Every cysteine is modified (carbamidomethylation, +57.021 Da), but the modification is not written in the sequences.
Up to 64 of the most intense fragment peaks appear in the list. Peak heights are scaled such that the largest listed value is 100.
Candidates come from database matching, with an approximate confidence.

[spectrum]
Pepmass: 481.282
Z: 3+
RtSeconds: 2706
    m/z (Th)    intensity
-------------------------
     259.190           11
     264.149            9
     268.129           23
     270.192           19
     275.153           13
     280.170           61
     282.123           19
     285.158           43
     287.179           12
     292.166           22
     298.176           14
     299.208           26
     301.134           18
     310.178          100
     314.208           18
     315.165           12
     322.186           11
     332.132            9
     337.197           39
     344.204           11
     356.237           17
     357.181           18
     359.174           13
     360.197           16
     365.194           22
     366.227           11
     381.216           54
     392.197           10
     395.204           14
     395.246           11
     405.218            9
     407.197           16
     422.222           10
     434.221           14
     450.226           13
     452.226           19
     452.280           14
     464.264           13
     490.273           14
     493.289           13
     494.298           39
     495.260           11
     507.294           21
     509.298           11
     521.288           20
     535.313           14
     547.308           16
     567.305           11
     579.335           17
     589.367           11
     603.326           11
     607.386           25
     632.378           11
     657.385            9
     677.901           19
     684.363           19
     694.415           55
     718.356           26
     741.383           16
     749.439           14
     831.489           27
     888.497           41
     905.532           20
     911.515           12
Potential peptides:
1. NLGVGLGHSLLAYK - 99%
Mods: none
Elemental formula: C66H108N18O18
Monoisotopic mass: 1440.8089 Da
Bonds covered: 8 of 13
Protein match: Adenylosuccinate lyase (LOC123448800, A0A8I6X264)
Protein's organism: Hordeum vulgare
Order not fixed by the main ion series: N1-G3, V4-L6, Y13-K14
Marked peaks:
y2	310.18
y3	381.22
y4	494.30
y5	607.39
y6	694.42
y7	831.49
y8	888.50
y11++	579.34
b3	285.16
y2-H2O	292.17
y10-NH3++	521.29
b3-NH3	268.13
int. GHS	282.12
int. SLL	314.21
int. GLGH	365.19
int. LGHS	395.20

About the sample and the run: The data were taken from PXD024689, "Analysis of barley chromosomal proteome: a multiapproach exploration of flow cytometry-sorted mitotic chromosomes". The sample derives from Hordeum vulgare. Conditions of this sample: strain: Morex. The peptides result from digestion with trypsin. Mass spectrometer: maXis.